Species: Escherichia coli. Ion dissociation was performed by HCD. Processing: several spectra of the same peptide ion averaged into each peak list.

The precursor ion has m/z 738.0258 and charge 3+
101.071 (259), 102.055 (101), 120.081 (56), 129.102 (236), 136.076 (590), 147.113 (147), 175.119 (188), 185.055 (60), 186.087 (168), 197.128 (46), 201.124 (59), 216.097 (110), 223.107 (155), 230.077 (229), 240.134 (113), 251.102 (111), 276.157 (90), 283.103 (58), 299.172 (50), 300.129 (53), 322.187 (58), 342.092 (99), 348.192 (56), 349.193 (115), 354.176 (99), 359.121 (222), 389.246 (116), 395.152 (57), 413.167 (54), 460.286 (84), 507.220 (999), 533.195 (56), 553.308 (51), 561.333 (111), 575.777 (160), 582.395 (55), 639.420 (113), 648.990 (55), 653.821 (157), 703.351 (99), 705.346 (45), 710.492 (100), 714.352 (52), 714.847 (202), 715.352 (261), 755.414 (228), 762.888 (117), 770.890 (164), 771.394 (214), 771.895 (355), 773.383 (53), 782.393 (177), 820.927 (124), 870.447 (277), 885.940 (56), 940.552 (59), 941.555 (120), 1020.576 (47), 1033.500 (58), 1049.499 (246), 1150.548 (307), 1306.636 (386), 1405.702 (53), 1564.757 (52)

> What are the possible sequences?
YSQGNVSAVGVTY[+15.9949]DGHTALTR (99%)

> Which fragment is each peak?
imm(Q) = 101.071, imm(Y) = 136.076, y1 = 175.119, a2 = 223.107, b2 = 251.102, internal-QGN = 300.129, y3 = 389.246, y4 = 460.286, b5-NH3 = 533.195, y5 = 561.333, y10++ = 575.777, y12++ = 653.821, y13++ = 703.351, y7 = 755.414, y15-H2O++ = 773.383, y15++ = 782.393, y8 = 870.447, y9 = 1049.499, y10 = 1150.548, y12 = 1306.636, y13 = 1405.702

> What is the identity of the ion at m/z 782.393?
m/z 782.393 corresponds to y15++, i.e. the last 15 residues (SAVGVTYDGHTALTR), charge 2+.

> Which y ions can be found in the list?
y1, y3, y4, y5, y7, y8, y9, y10, y12, y13 and y15.

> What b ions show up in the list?
b2.